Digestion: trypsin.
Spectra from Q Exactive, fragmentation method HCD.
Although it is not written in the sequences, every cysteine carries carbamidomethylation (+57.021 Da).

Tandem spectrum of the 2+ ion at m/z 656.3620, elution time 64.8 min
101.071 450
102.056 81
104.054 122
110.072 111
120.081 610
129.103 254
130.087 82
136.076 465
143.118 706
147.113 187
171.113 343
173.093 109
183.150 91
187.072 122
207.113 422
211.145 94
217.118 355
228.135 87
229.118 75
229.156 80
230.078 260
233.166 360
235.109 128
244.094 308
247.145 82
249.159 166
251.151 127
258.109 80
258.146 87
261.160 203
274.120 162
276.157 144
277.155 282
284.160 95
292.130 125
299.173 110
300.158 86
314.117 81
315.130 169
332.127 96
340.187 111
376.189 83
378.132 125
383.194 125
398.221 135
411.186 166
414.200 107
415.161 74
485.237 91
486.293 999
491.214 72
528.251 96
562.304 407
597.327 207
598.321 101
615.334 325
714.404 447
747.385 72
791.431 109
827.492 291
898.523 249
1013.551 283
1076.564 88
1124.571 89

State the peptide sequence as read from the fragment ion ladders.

Converting the precursor at m/z 656.3620 (2+) to neutral mass gives 1310.709 Da.

y ladder from the C-terminus, baseline water + proton = 19.018:
y1 147.113: +128.095 = K
y2 276.157: +129.044 = E
y4 486.293: +210.136 = a mass that would fit L/I + P
y5 615.334: +129.041 = E
y6 714.404: +99.070 = V
y7 827.492: +113.088 = L/I
y8 898.523: +71.031 = A
y9 1013.551: +115.028 = D
The gap from the last y ion to the whole peptide (MH+) is 298.17, which corresponds to residues not identified by this step

The b series is read from the N-terminus and starts from a proton (1.007):
b2 171.113: +170.106 = a mass that would fit A + V, or G + L/I
b3 299.173: +128.060 = Q
b4 414.200: +115.027 = D
b5 485.237: +71.037 = A
b6 598.321: +113.084 = L/I

Together the steps give <gap 170.106>QDALVE<gap 210.136>EK, with each open stretch written as its mass. I and L are not distinguished.

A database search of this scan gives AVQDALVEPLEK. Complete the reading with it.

170.106 Da is AV, whose residues add up to 170.106.
210.136 Da is PL, whose residues add up to 210.137.
The peptide's calculated mass is 1310.708 Da.

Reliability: confident
Annotated peaks:
486.293	y4+
143.118	a2+
101.071	Imm-Q
714.404	y6+
562.304	y10-H2O++
171.113	b2+
615.334	y5+
244.094	int(QD)
827.492	y7+
1013.551	y9+
129.103	y1-H2O+
898.523	y8+
597.327	y5-H2O+
147.113	y1+
315.130	int(QDA)
276.157	y2+
187.072	int(DA)
340.187	int(EPL)
299.173	b3+
414.200	b4+
598.321	b6+
211.145	int(PL)
485.237	b5+
183.150	int(PL-CO)
258.146	y2-H2O+
228.135	int(VQ)
300.158	int(DAL)
130.087	y1-NH3+
102.056	Imm-E
229.118	int(VE)